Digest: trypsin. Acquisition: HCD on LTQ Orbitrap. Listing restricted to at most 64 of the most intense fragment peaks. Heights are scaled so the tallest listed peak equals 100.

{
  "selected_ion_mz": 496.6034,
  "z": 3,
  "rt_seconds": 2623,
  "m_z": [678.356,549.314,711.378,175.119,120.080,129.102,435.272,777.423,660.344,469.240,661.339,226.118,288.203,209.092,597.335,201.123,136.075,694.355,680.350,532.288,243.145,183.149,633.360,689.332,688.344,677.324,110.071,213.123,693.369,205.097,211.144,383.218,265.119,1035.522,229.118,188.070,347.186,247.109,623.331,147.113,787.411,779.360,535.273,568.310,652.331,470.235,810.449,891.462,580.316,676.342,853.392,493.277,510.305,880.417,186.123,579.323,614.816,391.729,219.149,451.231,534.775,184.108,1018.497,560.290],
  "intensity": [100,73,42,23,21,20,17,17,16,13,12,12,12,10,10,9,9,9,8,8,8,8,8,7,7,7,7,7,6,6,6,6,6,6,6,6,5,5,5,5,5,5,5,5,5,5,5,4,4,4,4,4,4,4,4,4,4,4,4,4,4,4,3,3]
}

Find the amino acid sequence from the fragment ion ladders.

The precursor, m/z 496.6034 with charge state 3+, has neutral mass 1486.788 Da.

y series, C-terminal end first, starting from the mass of water plus a proton (19.018):
y1 175.119: +156.101 = R
y2 288.203: +113.084 = L/I
y3 435.272: +147.069 = F
y4 549.314: +114.042 = N
y5 678.356: +129.042 = E
y6 777.423: +99.067 = V
y7 891.462: +114.039 = N
y9 1035.522: +144.060 = a mass that would fit G + S
From the end of the y ladder to the whole peptide (MH+): 452.27 = an unread stretch

b series, N-terminal end first, starting from the mass of a proton (1.007):
b2 243.145: +242.138 = a mass that would fit E + L/I, or K + N
b? 510.305: +267.160 = an unread stretch
b? 597.335: +87.030 = S
b? 711.378: +114.043 = N
b? 810.449: +99.071 = V

Joining the ladders at b 243.145 and y 1035.522: 210.14 = a mass that would fit L/I + P
Joining the ladders at b 510.305 and y 1035.522: 57.02 = G

These steps get as far as <gap 242.138><gap 210.14>GSNVENFLR, leaving the gaps open. Read L as L or I.

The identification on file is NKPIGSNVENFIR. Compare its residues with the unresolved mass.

NK accounts for the 242.138 gap (calc. 242.138).
PI accounts for the 210.14 gap (calc. 210.137).
Whole peptide: calculated 1486.789 Da, measured 1486.788.

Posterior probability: 0.95
Matched peaks: Imm-F 120.080; y1 175.119; int. PI-CO 183.149; int. VE-CO 201.123; int. PI 211.144; b2-NH3 226.118; int. VE 229.118; b2 243.145; y2 288.203; b7-H2O 2+ 347.186; y3 435.272; int. PIGSN 469.240; b5-NH3 493.277; b5 510.305; y4-NH3 532.288; y4 549.314; int. PIGSNV 568.310; b6-H2O 579.323; b6 597.335; y11-NH3 2+ 614.816; y11 2+ 623.331; y5-H2O 660.344; y5 678.356; b7-H2O 693.369; b7-NH3 694.355; b7 711.378; y6 777.423; b8 810.449; y7 891.462; y9-NH3 1018.497; y9 1035.522